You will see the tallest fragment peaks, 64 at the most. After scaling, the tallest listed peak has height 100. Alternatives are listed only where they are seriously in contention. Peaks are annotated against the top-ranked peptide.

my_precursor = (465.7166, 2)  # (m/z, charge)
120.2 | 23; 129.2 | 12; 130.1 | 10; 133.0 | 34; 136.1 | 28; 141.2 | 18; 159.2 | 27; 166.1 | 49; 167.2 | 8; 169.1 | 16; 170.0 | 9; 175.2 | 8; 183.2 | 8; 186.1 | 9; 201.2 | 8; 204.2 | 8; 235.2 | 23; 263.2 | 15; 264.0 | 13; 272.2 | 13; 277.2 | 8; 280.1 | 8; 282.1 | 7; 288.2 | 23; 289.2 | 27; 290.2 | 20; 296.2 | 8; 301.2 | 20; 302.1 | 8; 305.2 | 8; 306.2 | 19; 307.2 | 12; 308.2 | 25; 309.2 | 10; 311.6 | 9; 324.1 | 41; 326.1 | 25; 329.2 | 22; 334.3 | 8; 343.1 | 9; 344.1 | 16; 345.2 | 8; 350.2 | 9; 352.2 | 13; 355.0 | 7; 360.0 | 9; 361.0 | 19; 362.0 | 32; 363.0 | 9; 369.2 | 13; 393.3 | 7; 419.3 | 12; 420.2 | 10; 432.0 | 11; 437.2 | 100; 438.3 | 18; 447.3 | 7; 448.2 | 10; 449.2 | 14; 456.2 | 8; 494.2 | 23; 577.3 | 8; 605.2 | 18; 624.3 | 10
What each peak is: 120.2 is F immonium; 159.2 is W immonium; 166.1 is y1; 272.2 is a2; 282.1 is b2-H2O; 308.2 is y2-H2O; 326.1 is y2; 419.3 is b3-H2O; 437.2 is b3; 438.3 is b3 iso1; 494.2 is y4; 577.3 is a5; 605.2 is b5
Leading candidate: LWHPAC[+57.0215]F
Probability: 80%
Close rivals: none
Precursor neutral mass: 929.419 Da

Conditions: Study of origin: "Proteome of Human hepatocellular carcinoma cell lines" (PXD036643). Species sampled: Homo sapiens. Experimental condition: run type: fraction series; strain: HCCLM3; material: cultured cells; health: hepatocellular carcinoma; medium: DMEM with 10% fetal bovine serum; extract: whole-cell lysate tryptic peptides, high-pH reversed-phase fractionated; fraction: 6. For digestion, trypsin was used. The instrument in this experiment was Q Exactive HF; ions were fragmented by HCD. Expect fragment mass errors of up to 0.5 m/z.